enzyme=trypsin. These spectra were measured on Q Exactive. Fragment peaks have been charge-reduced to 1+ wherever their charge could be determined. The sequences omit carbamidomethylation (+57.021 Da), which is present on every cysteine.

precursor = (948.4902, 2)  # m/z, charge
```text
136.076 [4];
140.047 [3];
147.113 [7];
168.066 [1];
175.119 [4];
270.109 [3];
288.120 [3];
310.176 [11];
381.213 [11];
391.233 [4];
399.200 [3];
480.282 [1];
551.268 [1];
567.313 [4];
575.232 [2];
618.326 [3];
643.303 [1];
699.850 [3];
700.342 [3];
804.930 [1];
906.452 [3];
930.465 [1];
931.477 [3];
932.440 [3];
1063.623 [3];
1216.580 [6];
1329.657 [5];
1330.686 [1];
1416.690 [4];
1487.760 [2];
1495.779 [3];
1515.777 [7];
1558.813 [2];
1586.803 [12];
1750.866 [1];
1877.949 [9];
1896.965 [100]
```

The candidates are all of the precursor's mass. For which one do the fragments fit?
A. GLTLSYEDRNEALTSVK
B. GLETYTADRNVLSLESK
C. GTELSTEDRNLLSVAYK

Option C. b and y ions matched: 1 for A, 2 for B and 14 for C.

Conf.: 99%
Peak assignments: immonium Y at 136.076; y1 at 147.113; b3-H2O at 270.109; b3 at 288.120; y2 at 310.176; y3 at 381.213; y4 at 480.282; y5 at 567.313; b13-H2O^2 at 699.850; b13-NH3^2 at 700.342; y14^2 at 804.930; y9 at 1063.623; b11 at 1216.580; b12 at 1329.657; b13 at 1416.690; a14 at 1487.760; y13 at 1495.779; b14 at 1515.777; a15 at 1558.813; b15 at 1586.803